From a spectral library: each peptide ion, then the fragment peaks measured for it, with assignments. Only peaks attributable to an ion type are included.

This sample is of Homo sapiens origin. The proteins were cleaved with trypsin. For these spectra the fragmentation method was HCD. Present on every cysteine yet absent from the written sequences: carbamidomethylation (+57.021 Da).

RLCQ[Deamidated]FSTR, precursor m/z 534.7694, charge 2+
mz:112.087 int:6.41 = R-NH3 immonium,
mz:120.082 int:7.85 = F immonium,
mz:157.109 int:6.86 = y1-H2O,
mz:158.093 int:9.57 = y1-NH3,
mz:175.120 int:27.76 = y1,
mz:259.141 int:8.90 = y2-NH3,
mz:510.269 int:4.50 = y4,
mz:525.765 int:16.76 = precursor-H2O++,
mz:526.256 int:100.00 = precursor-NH3++,
mz:559.267 int:10.95 = b4,
mz:678.344 int:6.66 = a5,
mz:706.337 int:12.06 = b5,
mz:765.378 int:5.68 = a6,
mz:775.359 int:5.89 = b6-H2O,
mz:793.371 int:11.77 = b6,
mz:799.343 int:15.30 = y6,
mz:876.405 int:4.35 = b7-H2O,
mz:912.430 int:28.67 = y7
Estimated confidence: very high